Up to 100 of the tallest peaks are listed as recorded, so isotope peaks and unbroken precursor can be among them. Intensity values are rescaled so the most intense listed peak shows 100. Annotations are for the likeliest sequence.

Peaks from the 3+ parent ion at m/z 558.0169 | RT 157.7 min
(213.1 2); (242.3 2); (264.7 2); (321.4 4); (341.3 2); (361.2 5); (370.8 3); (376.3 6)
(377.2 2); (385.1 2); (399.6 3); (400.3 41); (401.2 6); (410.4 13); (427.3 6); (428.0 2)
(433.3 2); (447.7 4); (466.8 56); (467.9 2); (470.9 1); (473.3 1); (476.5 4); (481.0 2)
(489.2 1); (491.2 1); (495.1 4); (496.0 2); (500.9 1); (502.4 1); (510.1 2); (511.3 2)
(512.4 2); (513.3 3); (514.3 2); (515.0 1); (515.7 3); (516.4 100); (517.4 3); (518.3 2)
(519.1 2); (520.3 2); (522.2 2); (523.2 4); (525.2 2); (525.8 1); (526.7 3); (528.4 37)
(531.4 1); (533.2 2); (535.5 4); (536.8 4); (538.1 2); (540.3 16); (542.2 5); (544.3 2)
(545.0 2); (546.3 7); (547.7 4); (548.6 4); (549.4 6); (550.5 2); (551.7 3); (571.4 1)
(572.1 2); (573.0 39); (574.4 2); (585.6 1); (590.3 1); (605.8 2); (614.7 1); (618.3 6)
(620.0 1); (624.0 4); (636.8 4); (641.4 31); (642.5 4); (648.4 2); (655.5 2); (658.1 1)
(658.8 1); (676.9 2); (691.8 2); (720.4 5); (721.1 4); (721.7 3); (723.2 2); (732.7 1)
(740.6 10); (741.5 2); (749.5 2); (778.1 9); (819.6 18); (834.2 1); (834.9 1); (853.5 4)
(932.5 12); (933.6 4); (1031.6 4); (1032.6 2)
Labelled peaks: 370.8 y6^2; 400.3 y3; 401.2 y3 isotope; 410.4 b5^2; 427.3 y7^2; 466.8 b6^2; 516.4 b7^2; 528.4 y4; 573.0 b8^2; 641.4 y5; 642.5 y5 isotope; 720.4 b4; 740.6 y6 or b11-H2O^2; 749.5 b11^2; 819.6 b5; 853.5 y7; 932.5 b6; 933.6 b6 isotope; 1031.6 b7; 1032.6 b7 isotope
Assignment: (tmt)-LYTLVLVLQPQR
Confidence: 99%
Matched intensity: 65%
Measured neutral mass: 1671.029 Da
Order not fixed by the main ion series: L1-L4, P10-Q11

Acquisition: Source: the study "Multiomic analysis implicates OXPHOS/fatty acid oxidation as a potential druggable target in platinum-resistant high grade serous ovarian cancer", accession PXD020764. The origin of the sample is Homo sapiens. Conditions of this sample: material: cells; health: high grade serous ovarian cancer; extract: acetyl-lysine peptide enrichment (acetylome); multiplexed conditions: cell line pairs (platinum-sensitive and resistant), carboplatin 8 h, 24 h or vehicle, plus bridge channel. enzyme=trypsin. Instrument: Orbitrap Fusion, CID. Fragment masses are of low resolution, good to about 0.5 m/z.